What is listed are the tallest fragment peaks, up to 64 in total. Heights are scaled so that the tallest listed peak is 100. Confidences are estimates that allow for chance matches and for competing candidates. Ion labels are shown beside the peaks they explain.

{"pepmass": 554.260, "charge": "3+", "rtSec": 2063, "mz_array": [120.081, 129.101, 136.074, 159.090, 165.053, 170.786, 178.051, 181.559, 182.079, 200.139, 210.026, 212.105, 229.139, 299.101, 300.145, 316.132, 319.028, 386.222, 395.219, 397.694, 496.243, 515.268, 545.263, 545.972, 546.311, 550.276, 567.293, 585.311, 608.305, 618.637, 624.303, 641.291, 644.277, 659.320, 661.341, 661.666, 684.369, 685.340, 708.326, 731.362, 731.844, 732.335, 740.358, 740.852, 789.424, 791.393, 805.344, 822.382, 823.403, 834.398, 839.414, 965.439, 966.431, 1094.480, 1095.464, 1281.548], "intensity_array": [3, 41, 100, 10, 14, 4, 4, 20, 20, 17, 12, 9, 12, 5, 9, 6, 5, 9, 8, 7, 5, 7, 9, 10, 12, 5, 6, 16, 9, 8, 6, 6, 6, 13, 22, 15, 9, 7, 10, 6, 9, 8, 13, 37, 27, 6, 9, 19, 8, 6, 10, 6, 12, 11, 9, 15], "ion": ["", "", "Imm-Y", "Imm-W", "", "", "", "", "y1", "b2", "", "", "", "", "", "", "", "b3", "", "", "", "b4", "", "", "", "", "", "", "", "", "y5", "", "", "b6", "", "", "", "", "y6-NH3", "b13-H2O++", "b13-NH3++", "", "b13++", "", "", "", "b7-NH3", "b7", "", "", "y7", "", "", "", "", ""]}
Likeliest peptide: AKWESGYNTRATNY 0.99
Formula: C73H105N21O24; Monoisotopic mass: 1659.7641 Da; Share of listed intensity explained: 37%; Bond coverage: 7 of 13; Protein: Lysozyme C (LYZ, P61626); Residues: 50-63; Measured neutral mass: 1659.758 Da

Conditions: Source species: Homo sapiens. Conditions of this sample: material: tear fluid; extract: endogenous peptides (10 kDa filtrate). Digestion protocol: none (no protease). The mass spectrometer used was Orbitrap Eclipse, with HCD as the fragmentation method.